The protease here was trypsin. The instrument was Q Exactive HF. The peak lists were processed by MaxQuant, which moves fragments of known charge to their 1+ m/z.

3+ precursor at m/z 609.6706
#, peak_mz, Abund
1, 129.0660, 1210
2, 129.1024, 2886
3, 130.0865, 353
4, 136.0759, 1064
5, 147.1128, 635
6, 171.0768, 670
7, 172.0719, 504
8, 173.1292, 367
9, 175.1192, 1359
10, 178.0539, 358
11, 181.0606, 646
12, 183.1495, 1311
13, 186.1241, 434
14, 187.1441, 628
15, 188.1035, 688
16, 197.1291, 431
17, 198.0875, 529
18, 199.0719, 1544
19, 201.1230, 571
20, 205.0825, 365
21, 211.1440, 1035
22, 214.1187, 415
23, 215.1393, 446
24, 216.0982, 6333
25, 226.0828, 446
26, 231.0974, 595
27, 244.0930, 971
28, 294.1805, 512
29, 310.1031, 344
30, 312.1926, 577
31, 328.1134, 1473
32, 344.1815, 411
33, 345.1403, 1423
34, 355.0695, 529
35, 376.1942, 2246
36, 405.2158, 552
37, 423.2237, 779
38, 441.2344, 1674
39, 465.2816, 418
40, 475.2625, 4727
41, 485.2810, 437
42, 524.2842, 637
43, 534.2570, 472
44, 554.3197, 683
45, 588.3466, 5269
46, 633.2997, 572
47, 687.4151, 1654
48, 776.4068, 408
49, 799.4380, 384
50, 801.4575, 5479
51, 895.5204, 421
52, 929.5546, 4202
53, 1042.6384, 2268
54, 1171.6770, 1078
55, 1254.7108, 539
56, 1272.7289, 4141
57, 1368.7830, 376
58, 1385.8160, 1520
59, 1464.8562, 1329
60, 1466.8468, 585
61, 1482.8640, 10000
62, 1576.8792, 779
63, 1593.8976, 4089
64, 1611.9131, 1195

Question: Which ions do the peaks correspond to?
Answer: y1 = 175.12; y3 = 376.19; y4 = 475.26; y5 = 588.35; y6 = 687.42; y7 = 801.46; y8 = 929.55; y8^2+ = 465.28; y9 = 1042.64; y10 = 1171.68; y11 = 1272.73; y12 = 1385.82; y13 = 1482.86; y14 = 1611.91; b2 = 216.10; b3 = 345.14; y11-H2O = 1254.71; y12-NH3 = 1368.78; y13-H2O = 1464.86; y14-H2O = 1593.90; b2-H2O = 198.09; b2-NH3 = 199.07; b3-NH3 = 328.11; a2 = 188.10; PL-CO internal = 183.15; NV-CO internal = 186.12; LT-CO internal = 187.14; LT-H2O internal = 197.13; PL internal = 211.14; NV internal = 214.12; LT internal = 215.14; NE-H2O internal = 226.08; TE internal = 231.10; NE internal = 244.09; PLT-H2O internal = 294.18; PLT internal = 312.19; LTE internal = 344.18; EPLT internal = 441.23; PLTEI internal = 554.32

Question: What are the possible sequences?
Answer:
1. TNEPLTEIKNVIVSNR	confident

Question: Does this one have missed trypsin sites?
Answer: The sequence shows 1: after K9.